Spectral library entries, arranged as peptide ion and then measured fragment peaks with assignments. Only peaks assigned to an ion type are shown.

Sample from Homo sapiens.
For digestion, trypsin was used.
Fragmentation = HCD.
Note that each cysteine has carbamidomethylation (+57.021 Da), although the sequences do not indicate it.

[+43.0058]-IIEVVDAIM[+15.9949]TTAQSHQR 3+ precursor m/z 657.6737
129.102	100.0 "a1"
157.097	78.9 "b1"
175.119	19.0 "y1"
270.181	47.2 "b2"
286.140	19.3 "VDA internal"
303.177	15.9 "y2"
314.171	56.5 "VVD internal"
342.203	13.0 "IEV internal"
399.224	48.8 "b3"
440.237	11.0 "y3"
498.293	12.0 "b4"
527.267	21.4 "y4"
538.249	15.9 "y9++"
594.792	12.7 "y10++"
630.311	15.7 "y11++"
655.325	14.4 "y5"
687.825	28.4 "y12++"
705.359	14.1 "y13-CH4SO++"
726.363	19.2 "y6"
737.357	36.3 "y13++"
786.892	23.7 "y14++"
827.409	23.2 "y7"
842.408	10.4 "y15-H2O++"
851.414	24.5 "y15++"
907.956	12.0 "y16++"
928.457	31.9 "y8"
1011.495	19.7 "y9-CH4SO"
1075.493	31.7 "y9"
Confidence: 0.85

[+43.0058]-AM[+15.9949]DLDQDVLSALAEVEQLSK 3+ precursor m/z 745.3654
129.102	29.9 "y1-H2O"
130.086	15.9 "y1-NH3"
147.113	32.7 "y1"
198.088	14.1 "b2-CH4SO"
234.145	37.3 "y2"
262.085	57.1 "b2"
329.182	29.9 "QLS internal"
347.228	20.5 "y3"
357.178	16.5 "LDQ internal"
359.120	17.1 "DQD internal"
377.111	70.4 "b3"
475.287	27.1 "y4"
490.195	32.1 "b4"
604.330	35.2 "y5"
703.400	43.8 "y6"
832.438	55.1 "y7"
848.305	24.3 "b7"
903.476	100.0 "y8"
947.369	15.3 "b8"
1016.567	41.9 "y9"
1087.606	16.6 "y10"
1174.639	33.2 "y11"
1287.715	20.0 "y12"
Confidence: 0.85